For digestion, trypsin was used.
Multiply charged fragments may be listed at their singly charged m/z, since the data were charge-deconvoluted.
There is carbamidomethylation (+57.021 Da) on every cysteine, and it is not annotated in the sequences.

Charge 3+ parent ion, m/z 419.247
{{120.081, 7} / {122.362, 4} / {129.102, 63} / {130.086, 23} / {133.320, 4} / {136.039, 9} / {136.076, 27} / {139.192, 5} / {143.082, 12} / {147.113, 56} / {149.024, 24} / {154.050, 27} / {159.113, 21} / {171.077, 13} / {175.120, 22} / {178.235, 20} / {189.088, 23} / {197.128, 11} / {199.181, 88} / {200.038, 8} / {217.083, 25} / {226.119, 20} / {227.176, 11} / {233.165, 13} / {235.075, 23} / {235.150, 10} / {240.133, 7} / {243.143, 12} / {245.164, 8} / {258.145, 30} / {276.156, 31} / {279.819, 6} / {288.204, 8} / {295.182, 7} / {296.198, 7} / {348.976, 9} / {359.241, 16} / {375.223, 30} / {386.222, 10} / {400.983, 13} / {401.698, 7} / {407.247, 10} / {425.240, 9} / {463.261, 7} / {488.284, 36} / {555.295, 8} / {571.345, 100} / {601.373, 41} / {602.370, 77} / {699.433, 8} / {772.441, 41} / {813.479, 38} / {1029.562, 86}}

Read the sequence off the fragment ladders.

Neutral precursor mass: 1254.719 Da, from m/z 419.247 at charge 3+.

Take water plus a proton (19.018) as the start and read the y series from the C-terminus:
y1 147.113: +128.095 = K
y2 276.156: +129.043 = E
y3 375.223: +99.067 = V
y5 571.345: +196.122 = a gap (could be P + V, in either order)
y6 699.433: +128.088 = K
y7 813.479: +114.046 = N
y9 1029.562: +216.083 = a gap (could be D + T, or E + S, in either order)
Interval from the last y ion to the full peptide (MH+): 226.16 = a gap consistent with L/I + L/I

Combined: (226.16 Da)(216.083 Da)NK(196.122 Da)VEK. These steps give only the mass of each gap.

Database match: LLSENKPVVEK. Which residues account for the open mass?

Gap 226.16 -> LL (226.168)
Gap 216.083 -> SE (216.075)
Gap 196.122 -> PV (196.121)
The peptide's calculated mass is 1254.718 Da.

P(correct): 99%
Matched peaks: 147.113: y1; 276.156: y2; 375.223: y3; 571.345: y5; 699.433: y6; 813.479: y7; 407.247: y7 2+; 1029.562: y9; 227.176: b2; 129.102: y1-H2O; 130.086: y1-NH3; 258.145: y2-H2O; 463.261: y8-NH3 2+; 296.198: b3-H2O; 425.240: b4-H2O; 199.181: a2; 189.088: internal-SE-CO; 197.128: internal-PV; 217.083: internal-SE; 243.143: internal-NK